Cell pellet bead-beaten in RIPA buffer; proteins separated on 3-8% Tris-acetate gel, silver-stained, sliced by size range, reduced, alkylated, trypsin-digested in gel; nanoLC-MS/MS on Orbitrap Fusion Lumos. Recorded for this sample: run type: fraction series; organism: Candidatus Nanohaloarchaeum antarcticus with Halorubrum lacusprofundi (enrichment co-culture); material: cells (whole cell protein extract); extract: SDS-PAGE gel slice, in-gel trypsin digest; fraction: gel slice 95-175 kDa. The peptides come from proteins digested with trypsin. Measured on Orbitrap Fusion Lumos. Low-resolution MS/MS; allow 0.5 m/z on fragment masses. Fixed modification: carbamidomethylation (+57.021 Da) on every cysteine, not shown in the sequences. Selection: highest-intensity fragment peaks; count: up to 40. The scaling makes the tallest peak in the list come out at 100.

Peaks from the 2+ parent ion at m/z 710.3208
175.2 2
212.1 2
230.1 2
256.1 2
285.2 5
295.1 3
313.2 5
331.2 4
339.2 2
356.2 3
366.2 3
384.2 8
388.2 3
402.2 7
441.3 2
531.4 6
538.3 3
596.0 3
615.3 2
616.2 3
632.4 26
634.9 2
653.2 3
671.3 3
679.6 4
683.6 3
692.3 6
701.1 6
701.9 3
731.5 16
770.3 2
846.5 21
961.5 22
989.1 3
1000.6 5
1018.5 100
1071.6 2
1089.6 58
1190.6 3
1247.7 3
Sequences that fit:
1. GDGTAGDDVTEQVR (99%)
Chemical formula: C55H90N18O26
Monoisotopic mass: 1418.6274 Da
Precursor error: -0.2 ppm
Share of listed intensity explained: 82%
Cleavages seen: 10 of 13
Residues whose order the peaks leave open: G1-D2, E11-V13
Fragment matches: y1 = 175.2 | b3-H2O = 212.1 | b3 = 230.1 | y2-H2O = 256.1 | b4-H2O = 313.2 | b4 = 331.2 | b5-H2O = 384.2 | b6-H2O = 441.3 | y4 = 531.4 | y11++ = 596.0 | y5-NH3 = 615.3 | y5 = 632.4 | b8-H2O = 671.3 | y6 = 731.5 | b9-H2O = 770.3 | y7 = 846.5 | y8 = 961.5 | y9 = 1018.5 | y10-H2O = 1071.6 | y10 = 1089.6 | y11 = 1190.6 | y12 = 1247.7